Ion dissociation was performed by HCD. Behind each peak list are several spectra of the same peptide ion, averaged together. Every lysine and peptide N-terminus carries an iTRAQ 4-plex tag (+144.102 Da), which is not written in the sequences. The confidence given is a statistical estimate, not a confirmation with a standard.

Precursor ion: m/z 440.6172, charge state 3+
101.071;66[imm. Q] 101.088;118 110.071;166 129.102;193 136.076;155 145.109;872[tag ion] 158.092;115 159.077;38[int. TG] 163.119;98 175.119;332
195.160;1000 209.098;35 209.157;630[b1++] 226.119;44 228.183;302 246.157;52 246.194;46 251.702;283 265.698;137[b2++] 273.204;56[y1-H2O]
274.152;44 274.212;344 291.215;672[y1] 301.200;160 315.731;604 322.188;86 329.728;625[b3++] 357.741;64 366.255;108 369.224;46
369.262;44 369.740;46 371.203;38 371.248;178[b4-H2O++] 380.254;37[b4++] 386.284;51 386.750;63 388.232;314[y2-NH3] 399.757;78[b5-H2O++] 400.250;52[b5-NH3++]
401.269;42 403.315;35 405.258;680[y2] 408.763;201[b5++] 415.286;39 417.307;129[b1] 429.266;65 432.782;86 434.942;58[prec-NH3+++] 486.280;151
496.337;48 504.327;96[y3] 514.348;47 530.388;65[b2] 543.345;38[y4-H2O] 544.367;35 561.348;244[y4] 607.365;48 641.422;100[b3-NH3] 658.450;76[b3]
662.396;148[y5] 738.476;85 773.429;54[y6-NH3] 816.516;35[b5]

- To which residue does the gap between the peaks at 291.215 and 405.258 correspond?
  The peaks are 114.043 apart, matching asparagine (N) with residue mass 114.043.

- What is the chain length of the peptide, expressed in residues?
  Residues: 8.

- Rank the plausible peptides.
  KLQTGVNK - very strong, 99%

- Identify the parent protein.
  Chaperonin 60 subunit beta 2, chloroplastic (CPN60B2, Q9LJE4), residues 66 to 73.

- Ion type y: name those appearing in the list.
  y1, y2, y3, y4 and y5.

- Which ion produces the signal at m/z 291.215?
  The peak at m/z 291.215 comes from y1, that is, the last residue (K), charge 1+.

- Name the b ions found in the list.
  b1, b2, b3, b4 and b5.